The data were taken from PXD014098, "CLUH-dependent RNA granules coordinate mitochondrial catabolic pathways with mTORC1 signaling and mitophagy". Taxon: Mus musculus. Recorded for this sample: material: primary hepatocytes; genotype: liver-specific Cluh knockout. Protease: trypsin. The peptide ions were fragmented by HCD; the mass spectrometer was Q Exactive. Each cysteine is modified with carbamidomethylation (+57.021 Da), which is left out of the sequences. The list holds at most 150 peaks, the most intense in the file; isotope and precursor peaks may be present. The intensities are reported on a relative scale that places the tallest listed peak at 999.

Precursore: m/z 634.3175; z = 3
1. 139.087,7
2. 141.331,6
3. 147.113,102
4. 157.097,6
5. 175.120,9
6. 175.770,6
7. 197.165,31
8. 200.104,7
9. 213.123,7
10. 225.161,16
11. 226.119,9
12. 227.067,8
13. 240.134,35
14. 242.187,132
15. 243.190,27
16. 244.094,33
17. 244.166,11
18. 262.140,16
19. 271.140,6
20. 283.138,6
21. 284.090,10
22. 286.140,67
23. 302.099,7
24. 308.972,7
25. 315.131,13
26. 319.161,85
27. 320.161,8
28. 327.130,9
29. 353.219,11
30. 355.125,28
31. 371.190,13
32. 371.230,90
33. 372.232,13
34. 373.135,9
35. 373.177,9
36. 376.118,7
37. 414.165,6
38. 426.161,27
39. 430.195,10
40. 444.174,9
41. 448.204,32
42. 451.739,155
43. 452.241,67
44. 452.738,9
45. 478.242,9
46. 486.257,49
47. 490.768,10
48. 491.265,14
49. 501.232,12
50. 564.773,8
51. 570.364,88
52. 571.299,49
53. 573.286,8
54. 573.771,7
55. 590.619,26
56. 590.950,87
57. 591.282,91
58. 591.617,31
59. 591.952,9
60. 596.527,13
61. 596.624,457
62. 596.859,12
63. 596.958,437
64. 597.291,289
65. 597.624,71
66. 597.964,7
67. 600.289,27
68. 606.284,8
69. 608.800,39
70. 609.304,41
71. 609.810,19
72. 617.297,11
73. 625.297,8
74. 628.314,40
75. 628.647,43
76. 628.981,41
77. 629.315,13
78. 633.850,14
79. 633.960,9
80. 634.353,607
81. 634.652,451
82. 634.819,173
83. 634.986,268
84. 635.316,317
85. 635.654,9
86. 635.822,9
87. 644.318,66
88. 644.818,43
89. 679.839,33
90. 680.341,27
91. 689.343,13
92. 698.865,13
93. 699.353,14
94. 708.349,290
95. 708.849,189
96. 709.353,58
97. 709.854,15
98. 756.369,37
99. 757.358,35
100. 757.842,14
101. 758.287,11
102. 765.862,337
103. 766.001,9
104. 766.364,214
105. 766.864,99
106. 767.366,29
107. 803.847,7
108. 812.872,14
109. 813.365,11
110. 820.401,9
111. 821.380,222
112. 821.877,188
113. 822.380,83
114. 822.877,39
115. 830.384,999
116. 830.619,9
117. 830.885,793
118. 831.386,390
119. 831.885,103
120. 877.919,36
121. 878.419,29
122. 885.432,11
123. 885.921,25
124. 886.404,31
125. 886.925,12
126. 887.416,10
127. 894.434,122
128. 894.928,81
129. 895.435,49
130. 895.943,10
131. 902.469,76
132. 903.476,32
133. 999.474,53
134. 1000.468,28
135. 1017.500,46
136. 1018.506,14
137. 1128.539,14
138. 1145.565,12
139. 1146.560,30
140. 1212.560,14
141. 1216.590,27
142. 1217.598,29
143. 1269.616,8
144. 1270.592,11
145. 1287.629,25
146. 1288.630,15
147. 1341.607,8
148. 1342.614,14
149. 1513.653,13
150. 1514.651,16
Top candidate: IKEDGAAAQDGRLQEGDK (almost certain, 99%)
PTMs: none; Molecular formula: C77H129N25O31; Monoisotopic mass: 1899.9286 Da; Intensity explained: 71%; Backbone bonds with an ion: 15 of 17; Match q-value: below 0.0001; Measured neutral mass: 1899.931 Da
Matched peaks: y16^2+ (830.384) | y16^2+ M+1 (830.885) | y17^3+ (596.624) | y17^3+ M+1 (596.958) | y16^2+ M+2 (831.386) | y15^2+ (765.862) | y14^2+ (708.349) | y17^3+ M+2 (597.291) | y16-H2O^2+ (821.380) | y15^2+ M+1 (766.364) | y14^2+ M+1 (708.849) | y16-H2O^2+ M+1 (821.877) | y8^2+ (451.739) | b2 (242.187) | y17^2+ (894.434) | y16^2+ M+3 (831.885) | y1 (147.113) | y15^2+ M+2 (766.864) | b3 (371.230) | y3 (319.161) | y16-H2O^2+ M+2 (822.380) | y17^2+ M+1 (894.928) | y8 (902.469) | y17^3+ M+3 (597.624) | y8^2+ M+1 (452.241) | y12^2+ (644.318) | y14^2+ M+2 (709.353) | b10 (999.474) | b4 (486.257) | y17^2+ M+2 (895.435) | y9 (1017.500) | prec-H2O^3+ M+1 (628.647) | y12^2+ M+1 (644.818) | y11^2+ M+1 (609.304) | prec-H2O^3+ M+2 (628.981) | prec-H2O^3+ (628.314) | y11^2+ (608.800) | y16-H2O^2+ M+3 (822.877) | b17^2+ (877.919) | y13^2+ (679.839) | internal QD (244.094) | y4 (448.204) | y8 M+1 (903.476) | y11 M+1 (1217.598) | b17^2+ M+1 (878.419) | y15^2+ M+3 (767.366) | y11-NH3^2+ (600.289) | y13^2+ M+1 (680.341) | b2 M+1 (243.190) | y11 (1216.590) | y17-NH3^2+ (885.921) | y12 (1287.629) | y11^2+ M+2 (609.810) | y2 (262.140) | b2-NH3 (225.161) | y12 M+1 (1288.630) | y14^2+ M+3 (709.854) | y10-NH3 (1128.539) | y9 M+1 (1018.506) | y6 (689.343) | internal AQD (315.131) | internal LQE (371.190) | prec-H2O^3+ M+3 (629.315) | b3 M+1 (372.232) | y10 (1145.565) | b3-H2O (353.219) | y4-H2O (430.195) | y17^2+ M+3 (895.943) | internal EDG-H2O (284.090) | internal EDGA (373.135) | y8^2+ M+2 (452.738) | b16^2+ (820.401) | y10-NH3^2+ (564.773) | y12-H2O (1269.616) | y10^2+ (573.286) | internal EDG (302.099) | internal AQ (200.104) | internal AAQ (271.140)